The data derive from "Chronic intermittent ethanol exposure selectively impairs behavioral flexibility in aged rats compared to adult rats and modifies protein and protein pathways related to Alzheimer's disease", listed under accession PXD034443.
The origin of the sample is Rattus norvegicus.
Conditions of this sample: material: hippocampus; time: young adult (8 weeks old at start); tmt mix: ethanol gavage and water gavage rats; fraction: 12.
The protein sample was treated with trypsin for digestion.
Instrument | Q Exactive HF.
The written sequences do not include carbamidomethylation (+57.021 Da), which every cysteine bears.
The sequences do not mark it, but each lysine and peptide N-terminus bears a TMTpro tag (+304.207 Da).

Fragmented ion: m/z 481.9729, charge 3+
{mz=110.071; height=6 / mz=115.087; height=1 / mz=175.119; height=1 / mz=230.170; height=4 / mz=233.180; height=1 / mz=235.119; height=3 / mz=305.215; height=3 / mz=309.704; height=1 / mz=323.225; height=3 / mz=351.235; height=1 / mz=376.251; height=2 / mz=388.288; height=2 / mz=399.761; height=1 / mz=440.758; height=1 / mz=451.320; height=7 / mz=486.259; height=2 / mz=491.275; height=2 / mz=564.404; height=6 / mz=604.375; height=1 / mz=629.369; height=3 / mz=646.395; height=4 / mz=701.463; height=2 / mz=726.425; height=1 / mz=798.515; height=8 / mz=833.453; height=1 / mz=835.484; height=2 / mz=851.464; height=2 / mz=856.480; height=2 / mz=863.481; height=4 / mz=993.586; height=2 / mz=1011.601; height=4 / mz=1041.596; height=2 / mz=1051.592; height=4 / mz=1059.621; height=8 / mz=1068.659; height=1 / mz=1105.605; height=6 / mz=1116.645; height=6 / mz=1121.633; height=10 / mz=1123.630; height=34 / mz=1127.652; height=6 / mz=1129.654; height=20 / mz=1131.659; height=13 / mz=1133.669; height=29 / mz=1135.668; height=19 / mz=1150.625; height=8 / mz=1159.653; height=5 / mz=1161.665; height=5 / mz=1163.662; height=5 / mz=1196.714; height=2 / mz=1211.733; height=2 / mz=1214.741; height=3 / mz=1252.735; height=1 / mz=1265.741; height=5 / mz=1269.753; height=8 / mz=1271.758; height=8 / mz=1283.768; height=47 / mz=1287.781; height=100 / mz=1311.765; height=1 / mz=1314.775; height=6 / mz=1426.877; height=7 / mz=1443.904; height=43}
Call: AGGRPHLK - 90%
PTMs: only the fixed ones
Theoretical neutral mass: 1442.8967 Da
Error: +0.1 ppm
Intensity explained: 19%
Bond coverage: 5 of 7
Source protein: Phospholipid phosphatase-related protein type 2 (Plppr2, Q6W5G4)
Observed mass: 1442.897 Da
Ions assigned:
110.071: imm H
305.215: intact tag
351.235: y3^2+
376.251: b1
399.761: y4^2+
440.758: b6^2+
451.320: y1
564.404: y2
629.369: b4-NH3
646.395: b4
701.463: y3
726.425: b5-NH3
798.515: y4
863.481: b6-NH3
993.586: b7
1068.659: y7
1443.904: precursor